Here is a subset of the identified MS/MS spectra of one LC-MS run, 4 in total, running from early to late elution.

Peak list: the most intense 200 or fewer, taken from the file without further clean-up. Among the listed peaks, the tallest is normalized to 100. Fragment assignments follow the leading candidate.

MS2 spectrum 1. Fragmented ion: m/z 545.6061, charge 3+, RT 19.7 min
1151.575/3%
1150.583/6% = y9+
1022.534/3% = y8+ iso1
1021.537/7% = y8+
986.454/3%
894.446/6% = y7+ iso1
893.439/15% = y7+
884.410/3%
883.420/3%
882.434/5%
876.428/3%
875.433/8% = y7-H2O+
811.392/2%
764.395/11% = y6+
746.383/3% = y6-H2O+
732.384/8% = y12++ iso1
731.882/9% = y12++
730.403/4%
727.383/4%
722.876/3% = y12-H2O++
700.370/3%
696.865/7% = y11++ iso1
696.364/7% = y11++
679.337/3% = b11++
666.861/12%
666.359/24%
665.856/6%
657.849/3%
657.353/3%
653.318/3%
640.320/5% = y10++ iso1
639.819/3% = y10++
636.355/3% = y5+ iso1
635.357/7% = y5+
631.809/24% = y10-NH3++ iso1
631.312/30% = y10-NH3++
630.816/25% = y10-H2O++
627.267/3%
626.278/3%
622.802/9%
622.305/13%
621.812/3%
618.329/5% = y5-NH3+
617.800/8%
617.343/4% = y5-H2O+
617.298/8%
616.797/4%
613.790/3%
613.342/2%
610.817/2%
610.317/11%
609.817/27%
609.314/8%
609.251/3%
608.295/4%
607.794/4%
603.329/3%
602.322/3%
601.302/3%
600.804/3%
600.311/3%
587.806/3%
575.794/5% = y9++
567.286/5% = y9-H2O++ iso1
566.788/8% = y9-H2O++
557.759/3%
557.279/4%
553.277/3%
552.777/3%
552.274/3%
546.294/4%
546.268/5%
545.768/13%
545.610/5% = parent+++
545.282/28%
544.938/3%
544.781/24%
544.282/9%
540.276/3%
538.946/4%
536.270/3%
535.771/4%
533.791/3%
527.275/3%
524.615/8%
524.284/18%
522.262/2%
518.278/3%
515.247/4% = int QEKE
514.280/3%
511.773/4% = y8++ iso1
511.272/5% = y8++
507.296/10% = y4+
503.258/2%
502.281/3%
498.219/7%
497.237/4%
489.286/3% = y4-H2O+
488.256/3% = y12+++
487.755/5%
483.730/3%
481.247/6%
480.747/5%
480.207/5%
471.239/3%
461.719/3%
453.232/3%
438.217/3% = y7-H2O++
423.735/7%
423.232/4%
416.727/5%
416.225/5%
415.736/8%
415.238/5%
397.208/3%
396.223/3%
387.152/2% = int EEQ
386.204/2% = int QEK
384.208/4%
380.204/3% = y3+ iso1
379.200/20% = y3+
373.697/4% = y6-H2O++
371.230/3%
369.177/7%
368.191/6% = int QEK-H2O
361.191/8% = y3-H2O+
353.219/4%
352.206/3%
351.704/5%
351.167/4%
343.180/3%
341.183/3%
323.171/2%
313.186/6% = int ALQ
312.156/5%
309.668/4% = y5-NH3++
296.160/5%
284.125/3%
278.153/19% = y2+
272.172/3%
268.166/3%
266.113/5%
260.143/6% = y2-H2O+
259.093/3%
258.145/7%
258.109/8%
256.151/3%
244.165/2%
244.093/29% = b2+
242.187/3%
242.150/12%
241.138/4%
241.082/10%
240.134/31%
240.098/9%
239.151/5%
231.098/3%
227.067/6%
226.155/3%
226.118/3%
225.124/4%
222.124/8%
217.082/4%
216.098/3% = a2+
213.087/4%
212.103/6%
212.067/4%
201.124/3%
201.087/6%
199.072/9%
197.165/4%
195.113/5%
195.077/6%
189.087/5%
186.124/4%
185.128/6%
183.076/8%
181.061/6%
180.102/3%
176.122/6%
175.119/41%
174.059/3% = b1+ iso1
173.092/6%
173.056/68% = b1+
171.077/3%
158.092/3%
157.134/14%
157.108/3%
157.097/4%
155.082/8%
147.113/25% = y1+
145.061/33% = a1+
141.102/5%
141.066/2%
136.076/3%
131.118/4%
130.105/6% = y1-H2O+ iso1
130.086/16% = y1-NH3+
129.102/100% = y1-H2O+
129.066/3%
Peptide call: (+43.01)-EALQEKEEQKTMK (prob. 99%)
Monoisotopic mass: 1633.7981 Da
Protein match: Splicing factor 3B subunit 2 (SF3B2, Q13435)

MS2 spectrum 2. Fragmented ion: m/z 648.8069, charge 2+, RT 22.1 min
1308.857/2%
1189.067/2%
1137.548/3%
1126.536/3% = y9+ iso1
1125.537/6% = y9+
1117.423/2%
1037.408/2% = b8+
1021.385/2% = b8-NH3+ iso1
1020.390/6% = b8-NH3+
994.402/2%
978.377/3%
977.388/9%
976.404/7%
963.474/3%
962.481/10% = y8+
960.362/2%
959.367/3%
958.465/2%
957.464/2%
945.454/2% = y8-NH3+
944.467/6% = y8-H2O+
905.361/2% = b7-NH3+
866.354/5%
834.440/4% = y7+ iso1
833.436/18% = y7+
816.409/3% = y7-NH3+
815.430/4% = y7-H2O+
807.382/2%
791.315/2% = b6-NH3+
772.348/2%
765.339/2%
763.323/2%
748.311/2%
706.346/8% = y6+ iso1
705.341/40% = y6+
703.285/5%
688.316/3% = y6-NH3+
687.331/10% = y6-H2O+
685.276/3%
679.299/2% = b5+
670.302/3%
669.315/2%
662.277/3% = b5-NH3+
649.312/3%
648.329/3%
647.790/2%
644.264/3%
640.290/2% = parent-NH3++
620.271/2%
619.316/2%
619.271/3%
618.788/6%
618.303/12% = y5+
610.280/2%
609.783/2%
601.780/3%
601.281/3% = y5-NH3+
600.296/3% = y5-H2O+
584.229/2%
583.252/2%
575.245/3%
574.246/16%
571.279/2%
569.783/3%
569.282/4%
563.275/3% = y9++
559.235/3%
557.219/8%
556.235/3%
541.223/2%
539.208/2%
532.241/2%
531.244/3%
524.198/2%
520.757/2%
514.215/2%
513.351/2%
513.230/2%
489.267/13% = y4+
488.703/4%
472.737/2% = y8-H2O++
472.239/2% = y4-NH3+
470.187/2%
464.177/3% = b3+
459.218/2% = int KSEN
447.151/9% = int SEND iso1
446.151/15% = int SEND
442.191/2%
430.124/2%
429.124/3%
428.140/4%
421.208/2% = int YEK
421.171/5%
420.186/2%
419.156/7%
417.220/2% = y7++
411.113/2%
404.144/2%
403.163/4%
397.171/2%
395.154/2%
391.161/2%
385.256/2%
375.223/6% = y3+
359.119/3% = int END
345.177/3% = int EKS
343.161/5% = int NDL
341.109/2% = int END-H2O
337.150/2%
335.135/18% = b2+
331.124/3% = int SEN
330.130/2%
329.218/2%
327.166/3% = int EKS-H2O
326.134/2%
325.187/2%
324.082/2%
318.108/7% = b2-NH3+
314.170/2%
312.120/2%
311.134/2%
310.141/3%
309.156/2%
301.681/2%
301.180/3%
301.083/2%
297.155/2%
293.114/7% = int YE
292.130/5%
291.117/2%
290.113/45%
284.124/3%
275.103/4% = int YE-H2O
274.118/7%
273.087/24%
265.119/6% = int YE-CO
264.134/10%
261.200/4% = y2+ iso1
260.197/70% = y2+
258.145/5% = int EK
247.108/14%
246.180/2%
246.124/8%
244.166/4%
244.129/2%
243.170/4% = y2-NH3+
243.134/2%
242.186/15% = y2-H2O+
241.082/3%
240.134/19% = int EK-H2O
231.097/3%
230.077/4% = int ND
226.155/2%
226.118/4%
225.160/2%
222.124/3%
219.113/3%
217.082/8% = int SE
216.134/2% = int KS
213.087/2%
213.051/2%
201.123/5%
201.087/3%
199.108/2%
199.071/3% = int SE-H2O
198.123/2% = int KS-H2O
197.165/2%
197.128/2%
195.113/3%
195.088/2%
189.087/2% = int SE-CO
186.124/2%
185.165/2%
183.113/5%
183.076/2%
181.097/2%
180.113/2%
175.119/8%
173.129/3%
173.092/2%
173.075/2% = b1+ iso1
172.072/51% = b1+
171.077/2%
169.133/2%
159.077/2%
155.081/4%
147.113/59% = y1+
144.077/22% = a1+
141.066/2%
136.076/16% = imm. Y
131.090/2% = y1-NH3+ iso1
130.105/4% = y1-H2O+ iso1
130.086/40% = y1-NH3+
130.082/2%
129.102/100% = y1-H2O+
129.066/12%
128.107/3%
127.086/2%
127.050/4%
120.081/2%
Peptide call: (+43.01)-QYEKSENDLK (prob. 99%)
Monoisotopic mass: 1295.5994 Da
Protein match: 26S proteasome regulatory subunit 10B (PSMC6, P62333)

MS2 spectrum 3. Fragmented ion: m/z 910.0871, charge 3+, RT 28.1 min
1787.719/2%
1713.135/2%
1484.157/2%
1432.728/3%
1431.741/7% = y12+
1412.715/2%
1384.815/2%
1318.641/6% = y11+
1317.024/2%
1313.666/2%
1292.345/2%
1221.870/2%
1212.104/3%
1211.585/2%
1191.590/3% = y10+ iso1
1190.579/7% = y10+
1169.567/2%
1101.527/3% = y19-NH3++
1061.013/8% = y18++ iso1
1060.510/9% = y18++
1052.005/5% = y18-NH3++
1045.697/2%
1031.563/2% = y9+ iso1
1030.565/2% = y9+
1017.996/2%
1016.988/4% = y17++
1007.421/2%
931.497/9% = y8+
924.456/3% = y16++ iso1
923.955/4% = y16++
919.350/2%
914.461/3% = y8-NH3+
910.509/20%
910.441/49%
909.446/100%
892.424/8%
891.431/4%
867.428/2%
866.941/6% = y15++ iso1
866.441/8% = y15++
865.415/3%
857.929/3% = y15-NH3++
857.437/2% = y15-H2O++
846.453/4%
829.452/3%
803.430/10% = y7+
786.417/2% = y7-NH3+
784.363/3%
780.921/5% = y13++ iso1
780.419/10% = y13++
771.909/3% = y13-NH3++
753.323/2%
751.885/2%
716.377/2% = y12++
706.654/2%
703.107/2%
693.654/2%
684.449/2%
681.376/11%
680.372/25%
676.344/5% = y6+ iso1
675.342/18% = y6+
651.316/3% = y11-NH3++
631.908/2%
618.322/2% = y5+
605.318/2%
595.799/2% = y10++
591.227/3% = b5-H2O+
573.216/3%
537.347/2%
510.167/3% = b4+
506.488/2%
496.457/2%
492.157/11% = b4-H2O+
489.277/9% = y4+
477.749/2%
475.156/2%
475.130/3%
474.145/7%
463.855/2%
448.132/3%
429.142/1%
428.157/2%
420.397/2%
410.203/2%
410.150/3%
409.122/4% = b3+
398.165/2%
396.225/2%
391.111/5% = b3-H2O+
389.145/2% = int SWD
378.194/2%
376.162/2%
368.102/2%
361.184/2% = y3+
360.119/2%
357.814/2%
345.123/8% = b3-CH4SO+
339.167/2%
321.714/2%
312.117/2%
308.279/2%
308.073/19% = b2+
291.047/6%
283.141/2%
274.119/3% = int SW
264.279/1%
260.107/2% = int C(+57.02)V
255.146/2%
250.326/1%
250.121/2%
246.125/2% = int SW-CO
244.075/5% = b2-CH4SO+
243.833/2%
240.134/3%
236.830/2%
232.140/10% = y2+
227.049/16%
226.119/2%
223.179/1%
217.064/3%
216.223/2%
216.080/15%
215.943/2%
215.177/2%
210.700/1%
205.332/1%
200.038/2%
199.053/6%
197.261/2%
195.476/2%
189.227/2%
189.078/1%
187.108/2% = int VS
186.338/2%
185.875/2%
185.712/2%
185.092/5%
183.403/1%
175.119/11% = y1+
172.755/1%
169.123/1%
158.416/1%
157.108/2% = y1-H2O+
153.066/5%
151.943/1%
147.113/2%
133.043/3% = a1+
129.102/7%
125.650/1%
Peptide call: C(+57.02)M(+15.99)TTVSWDGDKLQC(+57.02)VQKGEKEGR (prob. 99%)
Monoisotopic mass: 2727.2415 Da
Protein match: Retinol-binding protein 1 (RBP1, P09455)

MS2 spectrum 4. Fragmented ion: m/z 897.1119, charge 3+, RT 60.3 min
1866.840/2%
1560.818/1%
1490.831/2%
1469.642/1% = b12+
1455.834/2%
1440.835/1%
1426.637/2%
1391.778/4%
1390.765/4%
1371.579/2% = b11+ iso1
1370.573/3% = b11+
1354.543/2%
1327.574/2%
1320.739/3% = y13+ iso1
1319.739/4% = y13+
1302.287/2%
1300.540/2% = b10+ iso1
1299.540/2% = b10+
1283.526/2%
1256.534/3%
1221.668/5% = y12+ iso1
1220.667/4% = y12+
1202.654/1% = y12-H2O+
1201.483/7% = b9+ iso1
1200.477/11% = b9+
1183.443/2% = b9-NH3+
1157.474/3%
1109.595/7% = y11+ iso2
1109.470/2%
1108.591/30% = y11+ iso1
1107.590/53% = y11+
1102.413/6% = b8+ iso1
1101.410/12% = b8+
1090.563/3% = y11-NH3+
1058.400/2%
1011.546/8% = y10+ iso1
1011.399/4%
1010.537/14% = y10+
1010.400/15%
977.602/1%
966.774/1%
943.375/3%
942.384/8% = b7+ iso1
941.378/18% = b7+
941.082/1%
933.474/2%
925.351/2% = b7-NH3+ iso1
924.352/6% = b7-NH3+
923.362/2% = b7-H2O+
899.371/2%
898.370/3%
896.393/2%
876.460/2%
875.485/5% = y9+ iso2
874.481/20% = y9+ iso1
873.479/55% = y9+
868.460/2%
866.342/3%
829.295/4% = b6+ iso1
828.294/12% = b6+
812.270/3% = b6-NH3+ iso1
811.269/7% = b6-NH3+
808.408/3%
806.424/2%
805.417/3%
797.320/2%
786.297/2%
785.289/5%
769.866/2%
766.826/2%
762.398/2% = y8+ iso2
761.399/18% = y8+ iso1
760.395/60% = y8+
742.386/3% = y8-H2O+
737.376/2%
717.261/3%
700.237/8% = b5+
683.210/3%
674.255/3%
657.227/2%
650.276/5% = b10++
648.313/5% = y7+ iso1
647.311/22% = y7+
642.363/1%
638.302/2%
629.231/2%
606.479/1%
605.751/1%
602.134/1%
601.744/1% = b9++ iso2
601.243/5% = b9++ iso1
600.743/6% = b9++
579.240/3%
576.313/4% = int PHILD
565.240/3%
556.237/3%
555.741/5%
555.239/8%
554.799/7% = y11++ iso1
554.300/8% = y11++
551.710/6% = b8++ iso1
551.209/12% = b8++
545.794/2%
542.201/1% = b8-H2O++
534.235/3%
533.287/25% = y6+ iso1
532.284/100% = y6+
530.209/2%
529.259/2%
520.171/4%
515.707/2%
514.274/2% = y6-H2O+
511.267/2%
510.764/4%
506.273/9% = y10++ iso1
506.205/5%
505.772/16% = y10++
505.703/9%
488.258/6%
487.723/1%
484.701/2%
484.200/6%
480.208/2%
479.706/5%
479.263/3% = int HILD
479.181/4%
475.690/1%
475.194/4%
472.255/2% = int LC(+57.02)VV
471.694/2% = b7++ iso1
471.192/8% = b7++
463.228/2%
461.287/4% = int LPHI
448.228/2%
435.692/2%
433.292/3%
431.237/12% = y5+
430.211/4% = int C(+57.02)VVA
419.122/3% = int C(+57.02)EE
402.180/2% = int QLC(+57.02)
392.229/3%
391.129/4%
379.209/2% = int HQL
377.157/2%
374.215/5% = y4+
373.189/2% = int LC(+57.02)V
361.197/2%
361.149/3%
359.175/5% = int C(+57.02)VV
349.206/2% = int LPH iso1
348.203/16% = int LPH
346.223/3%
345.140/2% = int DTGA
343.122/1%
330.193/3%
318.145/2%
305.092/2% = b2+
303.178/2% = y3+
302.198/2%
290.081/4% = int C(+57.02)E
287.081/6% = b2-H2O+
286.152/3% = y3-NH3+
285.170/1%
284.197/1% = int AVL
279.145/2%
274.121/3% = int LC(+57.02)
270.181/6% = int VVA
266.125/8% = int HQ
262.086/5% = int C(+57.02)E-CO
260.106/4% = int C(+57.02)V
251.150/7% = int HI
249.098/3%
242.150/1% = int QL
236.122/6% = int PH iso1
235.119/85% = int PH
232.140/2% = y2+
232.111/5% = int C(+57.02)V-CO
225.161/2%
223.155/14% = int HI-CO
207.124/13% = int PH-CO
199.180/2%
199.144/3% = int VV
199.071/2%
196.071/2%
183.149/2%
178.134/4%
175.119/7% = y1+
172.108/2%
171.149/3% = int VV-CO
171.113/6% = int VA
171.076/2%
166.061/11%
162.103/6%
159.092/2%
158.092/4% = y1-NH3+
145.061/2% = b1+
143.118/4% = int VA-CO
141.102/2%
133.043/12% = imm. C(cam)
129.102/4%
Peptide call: (+43.01)-TC(+57.02)EEHQLC(+57.02)VVAVLPHILDTGAAGR (prob. 99%)
Monoisotopic mass: 2688.3112 Da
Protein match: Protein disulfide-isomerase A6 (PDIA6, Q15084)

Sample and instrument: Sample origin: Homo sapiens. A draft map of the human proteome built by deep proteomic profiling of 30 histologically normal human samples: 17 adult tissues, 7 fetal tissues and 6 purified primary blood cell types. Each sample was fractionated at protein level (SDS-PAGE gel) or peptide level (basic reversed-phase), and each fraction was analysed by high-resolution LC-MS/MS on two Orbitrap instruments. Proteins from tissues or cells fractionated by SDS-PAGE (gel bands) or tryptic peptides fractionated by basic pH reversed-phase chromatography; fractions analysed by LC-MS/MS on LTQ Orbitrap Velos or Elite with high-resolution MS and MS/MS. The sample: clinical group: histologically normal; time: fetal; material: testis; extract: basic reversed-phase peptide fractionation; method: basic reversed-phase fractionation, LTQ Orbitrap Elite; fraction: 13. Digest: trypsin. Note that fragmentation was by HCD.